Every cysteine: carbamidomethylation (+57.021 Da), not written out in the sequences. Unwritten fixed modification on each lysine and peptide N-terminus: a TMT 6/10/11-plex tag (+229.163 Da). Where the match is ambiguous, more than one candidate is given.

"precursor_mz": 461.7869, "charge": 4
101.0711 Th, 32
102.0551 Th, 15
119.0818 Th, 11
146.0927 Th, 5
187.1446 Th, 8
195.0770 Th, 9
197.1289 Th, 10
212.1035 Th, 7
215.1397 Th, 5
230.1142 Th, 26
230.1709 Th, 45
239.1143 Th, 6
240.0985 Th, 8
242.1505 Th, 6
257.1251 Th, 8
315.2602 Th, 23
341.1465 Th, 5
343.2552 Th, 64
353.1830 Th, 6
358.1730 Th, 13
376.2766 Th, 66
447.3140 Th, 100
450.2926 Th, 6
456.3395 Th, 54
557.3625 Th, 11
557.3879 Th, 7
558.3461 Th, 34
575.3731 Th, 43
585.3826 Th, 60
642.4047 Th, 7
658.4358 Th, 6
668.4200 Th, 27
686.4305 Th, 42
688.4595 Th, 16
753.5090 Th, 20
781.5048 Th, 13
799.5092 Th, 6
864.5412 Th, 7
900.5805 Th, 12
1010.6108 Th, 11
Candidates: {"IIETLTQQLQAK": 0.99}
Monoisotopic mass: 1843.1184 Da; Matched intensity: 88%; Bonds covered: 9 of 11; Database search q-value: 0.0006; Organism: Homo sapiens; Precursor neutral mass: 1843.118 Da; Order taken from the database: T6-Q8
Peak identities:
101.0711 Th, 32 (Imm-Q)
102.0551 Th, 15 (Imm-E)
119.0818 Th, 11 (unassigned)
146.0927 Th, 5 (unassigned)
187.1446 Th, 8 (TL-CO internal)
195.0770 Th, 9 (unassigned)
197.1289 Th, 10 (TL-H2O internal)
212.1035 Th, 7 (TQ-H2O internal)
215.1397 Th, 5 (TL internal)
230.1142 Th, 26 (TQ internal)
230.1709 Th, 45 (tag ion)
239.1143 Th, 6 (unassigned)
240.0985 Th, 8 (unassigned)
242.1505 Th, 6 (QL internal)
257.1251 Th, 8 (QQ internal)
315.2602 Th, 23 (a1)
341.1465 Th, 5 (unassigned)
343.2552 Th, 64 (b1)
353.1830 Th, 6 (unassigned)
358.1730 Th, 13 (TQQ internal)
376.2766 Th, 66 (y1)
447.3140 Th, 100 (y2)
450.2926 Th, 6 (unassigned)
456.3395 Th, 54 (b2)
557.3625 Th, 11 (y3-H2O)
557.3879 Th, 7 (a3)
558.3461 Th, 34 (y3-NH3)
575.3731 Th, 43 (y3)
585.3826 Th, 60 (b3)
642.4047 Th, 7 (unassigned)
658.4358 Th, 6 (a4)
668.4200 Th, 27 (b4-H2O)
686.4305 Th, 42 (b4)
688.4595 Th, 16 (y4)
753.5090 Th, 20 (unassigned)
781.5048 Th, 13 (b5-H2O)
799.5092 Th, 6 (b5)
864.5412 Th, 7 (unassigned)
900.5805 Th, 12 (unassigned)
1010.6108 Th, 11 (b7-H2O)

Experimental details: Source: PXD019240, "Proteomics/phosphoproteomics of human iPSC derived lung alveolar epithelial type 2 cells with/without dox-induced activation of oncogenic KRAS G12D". Origin (species): Homo sapiens. Sample details: strain: iPSC line with NKX2-1 GFP and SFTPC tdTomato reporters; material: iPSC-derived alveolar epithelial type 2 cells; genotype: doxycycline-inducible KRAS G12D in AAVS1; extract: whole proteome; tmt mix: doxycycline vs vehicle. The proteins had been digested by trypsin. MS/MS acquired on Q Exactive HF-X. Fragments with a clear isotope pattern were recalculated as singly charged ions.